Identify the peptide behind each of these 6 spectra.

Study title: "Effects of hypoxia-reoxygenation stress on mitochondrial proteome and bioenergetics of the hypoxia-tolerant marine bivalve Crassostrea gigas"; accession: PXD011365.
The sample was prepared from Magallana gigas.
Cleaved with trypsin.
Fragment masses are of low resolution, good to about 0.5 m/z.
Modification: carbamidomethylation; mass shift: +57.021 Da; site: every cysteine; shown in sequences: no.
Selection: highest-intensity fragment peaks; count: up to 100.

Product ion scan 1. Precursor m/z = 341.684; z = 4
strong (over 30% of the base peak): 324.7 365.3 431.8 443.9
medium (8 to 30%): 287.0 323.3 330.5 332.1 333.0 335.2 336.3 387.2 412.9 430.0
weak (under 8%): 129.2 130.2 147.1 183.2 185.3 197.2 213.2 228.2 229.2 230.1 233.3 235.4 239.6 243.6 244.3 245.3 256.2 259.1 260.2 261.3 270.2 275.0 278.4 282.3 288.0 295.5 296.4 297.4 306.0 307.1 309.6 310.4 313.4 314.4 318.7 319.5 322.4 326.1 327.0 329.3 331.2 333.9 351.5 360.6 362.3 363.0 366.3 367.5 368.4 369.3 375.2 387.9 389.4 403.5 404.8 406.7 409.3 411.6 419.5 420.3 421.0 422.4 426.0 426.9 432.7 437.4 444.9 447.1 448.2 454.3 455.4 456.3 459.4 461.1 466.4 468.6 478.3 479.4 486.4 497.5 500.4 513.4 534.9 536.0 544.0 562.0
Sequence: AGIEHHQLISMK - 99%
Elemental formula: C59H98N18O17S; Calculated monoisotopic mass: 1362.7078 Da; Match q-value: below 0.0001; Observed mass: 1362.707 Da
Ion assignments: 147.1 y1; 323.3 b6++; 332.1 y8+++; 365.3 y3; 366.3 y3 M+1; 387.2 b7++; 412.9 y10+++; 431.8 y11+++; 443.9 b8++; 478.3 y4; 479.4 y4 M+1

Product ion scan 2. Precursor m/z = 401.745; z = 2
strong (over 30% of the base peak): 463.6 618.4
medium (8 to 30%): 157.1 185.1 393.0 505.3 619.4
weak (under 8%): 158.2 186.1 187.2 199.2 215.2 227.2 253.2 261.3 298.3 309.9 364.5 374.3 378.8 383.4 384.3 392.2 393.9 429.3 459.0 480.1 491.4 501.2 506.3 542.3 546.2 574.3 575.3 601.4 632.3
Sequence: AIIMLNK - 95%
Elemental formula: C36H67N9O9S; Calculated monoisotopic mass: 801.4782 Da; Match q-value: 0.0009; Observed mass: 801.475 Da
Ion assignments: 157.1 a2; 185.1 b2; 261.3 y2; 298.3 b3; 309.9 y5++; 374.3 y3; 393.0 p-H2O++; 429.3 b4; 505.3 y4; 506.3 y4 M+1; 542.3 b5; 618.4 y5; 619.4 y5 M+1

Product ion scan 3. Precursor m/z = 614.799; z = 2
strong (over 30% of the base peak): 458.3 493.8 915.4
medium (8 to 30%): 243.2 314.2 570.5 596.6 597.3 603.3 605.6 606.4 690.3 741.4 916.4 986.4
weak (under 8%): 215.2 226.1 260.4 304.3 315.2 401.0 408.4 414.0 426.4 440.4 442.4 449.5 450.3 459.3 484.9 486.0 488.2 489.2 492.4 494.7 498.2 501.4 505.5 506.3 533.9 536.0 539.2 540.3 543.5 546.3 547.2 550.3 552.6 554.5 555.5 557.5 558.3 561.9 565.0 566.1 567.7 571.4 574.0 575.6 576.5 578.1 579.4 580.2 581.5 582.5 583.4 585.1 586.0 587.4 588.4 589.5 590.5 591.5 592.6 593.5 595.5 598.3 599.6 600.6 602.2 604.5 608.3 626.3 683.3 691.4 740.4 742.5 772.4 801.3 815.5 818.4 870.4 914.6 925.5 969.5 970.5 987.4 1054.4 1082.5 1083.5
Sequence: IEAPQSGGGQER - 99%
Elemental formula: C49H81N17O20; Calculated monoisotopic mass: 1227.5844 Da; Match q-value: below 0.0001; Observed mass: 1227.583 Da
Ion assignments: 215.2 a2; 243.2 b2; 314.2 b3; 458.3 y9++; 489.2 y4; 493.8 y10++; 539.2 b5; 540.3 b5 M+1; 546.3 y5; 547.2 y5 M+1; 558.3 y11++; 603.3 y6; 605.6 p-H2O++; 626.3 b6; 690.3 y7; 691.4 y7 M+1; 818.4 y8; 915.4 y9; 916.4 y9 M+1; 969.5 y10-NH3; 970.5 y10-NH3 M+1; 986.4 y10; 987.4 y10 M+1

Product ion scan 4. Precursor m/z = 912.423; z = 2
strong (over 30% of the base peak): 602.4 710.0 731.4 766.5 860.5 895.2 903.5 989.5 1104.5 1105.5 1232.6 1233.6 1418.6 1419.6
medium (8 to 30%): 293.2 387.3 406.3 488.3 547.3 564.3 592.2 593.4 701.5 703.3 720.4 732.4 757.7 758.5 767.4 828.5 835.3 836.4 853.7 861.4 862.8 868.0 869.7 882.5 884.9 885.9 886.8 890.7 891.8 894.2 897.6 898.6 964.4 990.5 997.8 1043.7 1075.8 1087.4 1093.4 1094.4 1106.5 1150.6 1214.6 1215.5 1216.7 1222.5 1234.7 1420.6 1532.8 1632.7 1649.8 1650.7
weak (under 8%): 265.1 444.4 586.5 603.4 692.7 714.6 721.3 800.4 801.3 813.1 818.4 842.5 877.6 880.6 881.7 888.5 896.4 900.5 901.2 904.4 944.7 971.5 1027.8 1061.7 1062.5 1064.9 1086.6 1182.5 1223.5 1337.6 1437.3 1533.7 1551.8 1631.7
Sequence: YEIWQDEEENTLVR - 99%
Elemental formula: C80H118N20O29; Calculated monoisotopic mass: 1822.8374 Da; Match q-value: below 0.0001; Observed mass: 1822.831 Da
Ion assignments: 265.1 a2; 293.2 b2; 387.3 y3; 406.3 b3; 488.3 y4; 564.3 a4; 592.2 b4; 593.4 b4 M+1; 602.4 y5; 603.4 y5 M+1; 703.3 b5-NH3; 710.0 y11++; 720.4 b5; 721.3 b5 M+1; 731.4 y6; 732.4 y6 M+1; 766.5 y12++; 818.4 b6-NH3; 835.3 b6; 836.4 b6 M+1; 842.5 y7-H2O; 860.5 y7; 861.4 y7 M+1; 903.5 p-H2O++; 964.4 b7; 971.5 y8-H2O; 989.5 y8; 990.5 y8 M+1; 1086.6 y9-H2O; 1093.4 b8; 1094.4 b8 M+1; 1104.5 y9; 1105.5 y9 M+1; 1214.6 y10-H2O; 1215.5 y10-NH3; 1216.7 y10-NH3 M+1; 1222.5 b9; 1223.5 b9 M+1; 1232.6 y10; 1233.6 y10 M+1; 1418.6 y11; 1419.6 y11 M+1; 1631.7 b13-H2O; 1632.7 b13-NH3; 1649.8 b13; 1650.7 b13 M+1

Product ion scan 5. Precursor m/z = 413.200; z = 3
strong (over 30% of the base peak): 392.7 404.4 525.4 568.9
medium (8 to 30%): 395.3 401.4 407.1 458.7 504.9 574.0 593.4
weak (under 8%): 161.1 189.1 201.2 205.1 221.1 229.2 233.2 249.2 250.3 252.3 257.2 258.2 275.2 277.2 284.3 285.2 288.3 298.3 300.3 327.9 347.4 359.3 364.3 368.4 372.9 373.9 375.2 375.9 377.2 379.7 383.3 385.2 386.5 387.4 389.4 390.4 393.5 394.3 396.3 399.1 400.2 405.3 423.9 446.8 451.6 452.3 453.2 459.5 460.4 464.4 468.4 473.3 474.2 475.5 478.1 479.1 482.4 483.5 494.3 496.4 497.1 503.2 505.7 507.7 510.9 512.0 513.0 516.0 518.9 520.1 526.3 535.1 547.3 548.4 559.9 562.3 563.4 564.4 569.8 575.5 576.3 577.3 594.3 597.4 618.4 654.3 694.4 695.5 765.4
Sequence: TSFHFDVEQK - 99%
Elemental formula: C56H80N14O18; Calculated monoisotopic mass: 1236.5775 Da; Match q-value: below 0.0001; Observed mass: 1236.578 Da
Ion assignments: 161.1 a2; 189.1 b2; 275.2 y2; 383.3 y6++; 404.4 y3; 405.3 y3 M+1; 473.3 b4; 474.2 b4 M+1; 482.4 b8++; 503.2 y4; 525.4 y8++; 568.9 y9++; 765.4 y6

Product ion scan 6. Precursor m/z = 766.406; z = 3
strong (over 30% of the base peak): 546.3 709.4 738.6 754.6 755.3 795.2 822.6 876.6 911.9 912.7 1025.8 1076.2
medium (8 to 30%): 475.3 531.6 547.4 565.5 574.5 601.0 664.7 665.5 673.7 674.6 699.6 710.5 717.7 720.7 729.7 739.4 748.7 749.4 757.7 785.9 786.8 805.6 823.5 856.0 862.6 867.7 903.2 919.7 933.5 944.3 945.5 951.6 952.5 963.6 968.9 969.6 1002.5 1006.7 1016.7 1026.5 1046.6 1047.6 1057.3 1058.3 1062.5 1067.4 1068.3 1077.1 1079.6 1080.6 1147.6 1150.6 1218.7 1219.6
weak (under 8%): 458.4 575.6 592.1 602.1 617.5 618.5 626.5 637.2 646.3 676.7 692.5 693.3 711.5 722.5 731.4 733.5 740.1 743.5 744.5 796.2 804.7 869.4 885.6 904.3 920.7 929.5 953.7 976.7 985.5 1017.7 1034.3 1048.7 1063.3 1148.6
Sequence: ALTSGDKPYITAQELYANLTK - 99%
Elemental formula: C103H165N25O34; Calculated monoisotopic mass: 2296.1951 Da; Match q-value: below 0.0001; Observed mass: 2296.196 Da
Ion assignments: 475.3 y4; 546.3 y5; 547.4 y5 M+1; 565.5 b11-H2O++; 574.5 b11++; 601.0 b12-H2O++; 626.5 y11++; 709.4 y6; 710.5 y6 M+1; 738.6 b14++; 795.2 b15++; 822.6 y7; 823.5 y7 M+1; 876.6 b16++; 911.9 b17++; 933.5 b9; 951.6 y8; 952.5 y8 M+1; 1006.7 y18++; 1016.7 b19-H2O++; 1025.8 b19++; 1046.6 b10; 1047.6 b10 M+1; 1057.3 y19++; 1076.2 b20++; 1079.6 y9; 1080.6 y9 M+1; 1147.6 b11; 1150.6 y10; 1218.7 b12; 1219.6 b12 M+1